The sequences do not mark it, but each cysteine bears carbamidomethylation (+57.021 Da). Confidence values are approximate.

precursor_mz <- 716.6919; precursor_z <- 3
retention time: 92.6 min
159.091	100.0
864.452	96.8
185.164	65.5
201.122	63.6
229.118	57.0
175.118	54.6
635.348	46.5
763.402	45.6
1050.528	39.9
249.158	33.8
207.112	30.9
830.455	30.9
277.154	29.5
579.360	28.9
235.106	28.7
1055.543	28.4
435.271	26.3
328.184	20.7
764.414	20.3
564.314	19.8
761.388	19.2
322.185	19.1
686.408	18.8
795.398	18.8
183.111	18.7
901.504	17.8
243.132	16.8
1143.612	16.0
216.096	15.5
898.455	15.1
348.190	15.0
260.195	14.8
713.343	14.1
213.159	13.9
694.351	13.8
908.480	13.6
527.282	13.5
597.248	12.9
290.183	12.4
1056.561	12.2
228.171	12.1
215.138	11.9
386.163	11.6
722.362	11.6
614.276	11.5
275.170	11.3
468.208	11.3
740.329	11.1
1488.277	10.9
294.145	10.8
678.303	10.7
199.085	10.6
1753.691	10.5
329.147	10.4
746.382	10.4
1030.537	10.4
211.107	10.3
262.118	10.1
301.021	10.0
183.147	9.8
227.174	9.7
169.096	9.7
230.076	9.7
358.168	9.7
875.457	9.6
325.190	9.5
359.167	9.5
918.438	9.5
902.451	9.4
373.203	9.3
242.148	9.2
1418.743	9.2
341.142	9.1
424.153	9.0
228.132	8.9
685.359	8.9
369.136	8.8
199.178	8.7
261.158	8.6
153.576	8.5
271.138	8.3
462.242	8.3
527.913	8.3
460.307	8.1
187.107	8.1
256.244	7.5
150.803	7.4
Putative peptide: VEVDNGVVTNAWTQAELFR (prob. 0.99)
Modified residues: none | Elemental formula: C95H146N26O31 | Theoretical neutral mass: 2147.0647 Da | Backbone bonds with an ion: 12 of 18 | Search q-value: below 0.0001 | Observed mass: 2147.054 Da | Residues the ladder does not order: V1-E2, D4-G6, V8-A11
Annotation: 159.09 is imm. W | 175.12 is y1 | 201.12 is a2 | 211.11 is b2-H2O | 215.14 is int. EL-CO | 216.10 is int. TN | 229.12 is b2 | 230.08 is int. DN | 243.13 is int. EL | 261.16 is int. LF | 271.14 is int. NGV | 322.19 is y2 | 328.18 is b3 | 359.17 is int. AWT | 373.20 is y6-H2O 2+ | 386.16 is int. VDNG | 435.27 is y3 | 564.31 is y4 | 597.25 is b6-NH3 | 614.28 is b6 | 635.35 is y5 | 713.34 is b7 | 746.38 is y6-NH3 | 763.40 is y6 | 864.45 is y7 | 1050.53 is y8
Another precursor seems to contribute: LYVFLTQYLDR, charge 2, m/z 715.89; its peaks: 277.15 is b2 | 694.35 is y5 | 795.40 is y6 | 908.48 is y7 | 1055.54 is y8

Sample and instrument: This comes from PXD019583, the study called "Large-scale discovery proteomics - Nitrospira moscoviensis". The sample derives from Nitrospira moscoviensis. Sample details: run type: fraction series; strain: M-1; genome: NZ_CP011801.1; material: cells; medium: NOB mineral salts medium with nitrite; setting: membrane bioreactor, steady state; extract: soluble protein fraction, high pH reversed-phase fractionated; fraction: high pH fraction 8. Digestion of the proteins employed trypsin. Mass spectrometer used: Q Exactive.